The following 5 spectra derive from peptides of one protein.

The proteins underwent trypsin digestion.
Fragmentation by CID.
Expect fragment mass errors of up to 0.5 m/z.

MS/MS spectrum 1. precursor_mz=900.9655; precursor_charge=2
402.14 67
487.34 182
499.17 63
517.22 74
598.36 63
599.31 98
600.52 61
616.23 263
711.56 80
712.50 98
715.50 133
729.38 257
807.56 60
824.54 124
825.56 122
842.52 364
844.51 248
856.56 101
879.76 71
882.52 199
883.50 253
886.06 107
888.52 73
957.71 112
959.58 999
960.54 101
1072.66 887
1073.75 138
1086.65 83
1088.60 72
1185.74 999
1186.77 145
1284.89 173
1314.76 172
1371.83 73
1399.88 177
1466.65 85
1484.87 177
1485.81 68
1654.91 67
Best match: DTNADVLLDEDLGIGLK
Reliability: almost certain
Peak labels:
402.14 67 "b4"
487.34 182 "y5"
499.17 63 "b5-18"
517.22 74 "b5"
598.36 63 "b6-18"
599.31 98 "b6-17"
600.52 61 "y6"
616.23 263 "b6"
711.56 80 "b7-18"
712.50 98 "b7-17"
715.50 133 "y7"
729.38 257 "b7"
807.56 60 "n/a"
824.54 124 "b8-18"
825.56 122 "n/a"
842.52 364 "b8"
844.51 248 "y8"
856.56 101 "n/a"
879.76 71 "n/a"
882.52 199 "n/a"
883.50 253 "n/a"
886.06 107 "n/a"
888.52 73 "n/a"
957.71 112 "b9"
959.58 999 "y9"
960.54 101 "y9 M+1"
1072.66 887 "y10"
1073.75 138 "y10 M+1"
1086.65 83 "b10"
1088.60 72 "n/a"
1185.74 999 "y11"
1186.77 145 "y11 M+1"
1284.89 173 "y12"
1314.76 172 "b12"
1371.83 73 "b13"
1399.88 177 "y13"
1466.65 85 "n/a"
1484.87 177 "b14"
1485.81 68 "b14 M+1"
1654.91 67 "b16"

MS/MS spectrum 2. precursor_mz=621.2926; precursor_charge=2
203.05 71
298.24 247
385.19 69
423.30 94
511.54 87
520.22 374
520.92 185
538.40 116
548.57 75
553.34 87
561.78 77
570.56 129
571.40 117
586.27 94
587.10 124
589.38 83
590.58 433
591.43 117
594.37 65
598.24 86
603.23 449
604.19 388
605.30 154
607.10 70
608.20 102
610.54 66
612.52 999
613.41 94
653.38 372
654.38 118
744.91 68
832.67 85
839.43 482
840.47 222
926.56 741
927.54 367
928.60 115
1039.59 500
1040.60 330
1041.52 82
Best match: TTLSWDDTFR
Reliability: almost certain
Peak labels:
203.05 71 "b2"
298.24 247 "b3-18"
385.19 69 "b4-18"
423.30 94 "y3"
511.54 87 "y8-18^2"
520.22 374 "y8^2"
520.92 185 "n/a"
538.40 116 "y4"
548.57 75 "n/a"
553.34 87 "n/a"
561.78 77 "y9-18^2"
570.56 129 "n/a"
571.40 117 "n/a"
586.27 94 "n/a"
587.10 124 "n/a"
589.38 83 "b5"
590.58 433 "n/a"
591.43 117 "n/a"
594.37 65 "n/a"
598.24 86 "n/a"
603.23 449 "n/a"
604.19 388 "n/a"
605.30 154 "n/a"
607.10 70 "n/a"
608.20 102 "n/a"
610.54 66 "n/a"
612.52 999 "precursor-18^2"
613.41 94 "n/a"
653.38 372 "y5"
654.38 118 "y5 M+1"
744.91 68 "n/a"
832.67 85 "n/a"
839.43 482 "y6"
840.47 222 "y6 M+1"
926.56 741 "y7"
927.54 367 "y7 M+1"
928.60 115 "n/a"
1039.59 500 "y8"
1040.60 330 "y8 M+1"
1041.52 82 "n/a"

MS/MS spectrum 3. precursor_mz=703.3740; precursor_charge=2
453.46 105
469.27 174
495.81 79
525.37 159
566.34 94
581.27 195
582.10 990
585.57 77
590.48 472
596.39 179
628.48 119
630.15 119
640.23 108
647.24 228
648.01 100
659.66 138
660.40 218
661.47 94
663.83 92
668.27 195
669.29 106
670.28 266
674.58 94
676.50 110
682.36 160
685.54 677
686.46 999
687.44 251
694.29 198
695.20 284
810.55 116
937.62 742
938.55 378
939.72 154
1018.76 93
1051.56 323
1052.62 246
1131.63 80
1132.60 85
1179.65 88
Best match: LLQNPEDAHLQK
Reliability: almost certain
Peak labels:
453.46 105 "n/a"
469.27 174 "b4"
495.81 79 "n/a"
525.37 159 "y4"
566.34 94 "b5"
581.27 195 "n/a"
582.10 990 "n/a"
585.57 77 "n/a"
590.48 472 "y10^2"
596.39 179 "y5"
628.48 119 "n/a"
630.15 119 "n/a"
640.23 108 "n/a"
647.24 228 "n/a"
648.01 100 "n/a"
659.66 138 "n/a"
660.40 218 "n/a"
661.47 94 "n/a"
663.83 92 "n/a"
668.27 195 "n/a"
669.29 106 "n/a"
670.28 266 "n/a"
674.58 94 "n/a"
676.50 110 "n/a"
682.36 160 "n/a"
685.54 677 "n/a"
686.46 999 "n/a"
687.44 251 "n/a"
694.29 198 "n/a"
695.20 284 "n/a"
810.55 116 "b7"
937.62 742 "y8"
938.55 378 "y8 M+1"
939.72 154 "n/a"
1018.76 93 "n/a"
1051.56 323 "y9"
1052.62 246 "y9 M+1"
1131.63 80 "b10"
1132.60 85 "n/a"
1179.65 88 "y10"

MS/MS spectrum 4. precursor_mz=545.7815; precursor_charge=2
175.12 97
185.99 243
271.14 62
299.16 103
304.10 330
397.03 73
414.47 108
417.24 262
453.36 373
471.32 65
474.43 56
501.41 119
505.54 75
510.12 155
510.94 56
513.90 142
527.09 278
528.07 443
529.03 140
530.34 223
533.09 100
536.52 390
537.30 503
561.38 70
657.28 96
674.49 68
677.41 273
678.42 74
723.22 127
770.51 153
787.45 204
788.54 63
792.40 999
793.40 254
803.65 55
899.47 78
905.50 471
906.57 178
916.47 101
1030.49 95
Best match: ANIDM[+15.9949]LLER
Reliability: almost certain
Peak labels:
175.12 97 "y1"
185.99 243 "b2"
271.14 62 "a3"
299.16 103 "b3"
304.10 330 "y2"
397.03 73 "n/a"
414.47 108 "n/a"
417.24 262 "y3"
453.36 373 "y7^2"
471.32 65 "n/a"
474.43 56 "n/a"
501.41 119 "y8-18^2"
505.54 75 "n/a"
510.12 155 "n/a"
510.94 56 "n/a"
513.90 142 "n/a"
527.09 278 "n/a"
528.07 443 "n/a"
529.03 140 "n/a"
530.34 223 "y4"
533.09 100 "n/a"
536.52 390 "precursor-18^2"
537.30 503 "n/a"
561.38 70 "b5"
657.28 96 "b6-17"
674.49 68 "b6"
677.41 273 "y5"
678.42 74 "y5 M+1"
723.22 127 "n/a"
770.51 153 "n/a"
787.45 204 "b7"
788.54 63 "b7 M+1"
792.40 999 "y6"
793.40 254 "y6 M+1"
803.65 55 "n/a"
899.47 78 "b8-17"
905.50 471 "y7"
906.57 178 "y7 M+1"
916.47 101 "b8"
1030.49 95 "n/a"

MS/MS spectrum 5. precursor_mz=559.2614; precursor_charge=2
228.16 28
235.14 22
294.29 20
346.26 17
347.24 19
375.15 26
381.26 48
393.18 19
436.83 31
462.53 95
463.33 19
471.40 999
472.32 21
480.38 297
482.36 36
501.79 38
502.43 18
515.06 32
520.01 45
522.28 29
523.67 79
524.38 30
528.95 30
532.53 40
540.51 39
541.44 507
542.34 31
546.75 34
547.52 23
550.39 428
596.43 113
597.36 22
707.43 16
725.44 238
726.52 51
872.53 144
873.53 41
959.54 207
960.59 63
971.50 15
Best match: ASSFENTSFK
Reliability: almost certain
Peak labels:
228.16 28 "b3-18"
235.14 22 "n/a"
294.29 20 "y2"
346.26 17 "n/a"
347.24 19 "n/a"
375.15 26 "b4-18"
381.26 48 "y3"
393.18 19 "n/a"
436.83 31 "y7^2"
462.53 95 "n/a"
463.33 19 "n/a"
471.40 999 "y8-18^2"
472.32 21 "n/a"
480.38 297 "y8^2"
482.36 36 "y4"
501.79 38 "n/a"
502.43 18 "n/a"
515.06 32 "n/a"
520.01 45 "n/a"
522.28 29 "b5"
523.67 79 "n/a"
524.38 30 "n/a"
528.95 30 "n/a"
532.53 40 "n/a"
540.51 39 "n/a"
541.44 507 "n/a"
542.34 31 "n/a"
546.75 34 "n/a"
547.52 23 "n/a"
550.39 428 "precursor-18^2"
596.43 113 "y5"
597.36 22 "y5 M+1"
707.43 16 "y6-18"
725.44 238 "y6"
726.52 51 "y6 M+1"
872.53 144 "y7"
873.53 41 "y7 M+1"
959.54 207 "y8"
960.59 63 "y8 M+1"
971.50 15 "b9"

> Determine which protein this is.
ATP-dependent helicase/nuclease subunit A (addA, A0A1M5ZV60, Butyrivibrio fibrisolvens).

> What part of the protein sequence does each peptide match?
LLQNPEDAHLQK (83-94), TTLSWDDTFR (620-629), ANIDMLLER (795-803), ASSFENTSFK (804-813), DTNADVLLDEDLGIGLK (874-890).

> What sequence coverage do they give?
The peptides include 58 of the 1311 residues of the protein (4%).